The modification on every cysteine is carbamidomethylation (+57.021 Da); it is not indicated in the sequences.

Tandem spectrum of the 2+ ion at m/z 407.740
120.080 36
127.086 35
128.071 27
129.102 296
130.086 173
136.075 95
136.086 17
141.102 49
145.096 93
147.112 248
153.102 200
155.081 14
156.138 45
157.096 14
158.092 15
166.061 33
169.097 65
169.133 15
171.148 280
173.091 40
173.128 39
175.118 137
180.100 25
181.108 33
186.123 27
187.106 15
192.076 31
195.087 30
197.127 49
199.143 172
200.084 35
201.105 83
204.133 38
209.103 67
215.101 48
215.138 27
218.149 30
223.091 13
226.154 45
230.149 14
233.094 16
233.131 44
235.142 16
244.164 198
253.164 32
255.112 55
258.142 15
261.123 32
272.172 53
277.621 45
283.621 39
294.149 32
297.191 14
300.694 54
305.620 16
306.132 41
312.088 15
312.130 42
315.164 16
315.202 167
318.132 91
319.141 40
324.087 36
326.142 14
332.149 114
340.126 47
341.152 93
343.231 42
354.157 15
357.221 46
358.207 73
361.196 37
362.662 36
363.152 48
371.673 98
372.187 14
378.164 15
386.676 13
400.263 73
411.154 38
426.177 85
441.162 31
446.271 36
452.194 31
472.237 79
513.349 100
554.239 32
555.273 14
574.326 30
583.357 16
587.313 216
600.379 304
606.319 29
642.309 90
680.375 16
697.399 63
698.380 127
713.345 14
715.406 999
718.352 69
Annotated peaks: 715.406: y6 | 175.118: y1 | 698.380: y6-NH3 | 400.263: y3 | 358.207: y6 2+ | 169.097: b2-H2O | 697.399: y6-H2O | 272.172: y2 | 158.092: y1-NH3 | 187.106: b2
Potential peptides:
#1 VSEVKPR: 40%
#2 VSDLKPR: 20%
The fragments do not clearly separate these candidates.

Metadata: Organism(s): Mus musculus. Conditions of this sample: material: male germ cells; fraction: fraction 2. Digestion enzyme: trypsin. Instrument: Q Exactive HF, HCD.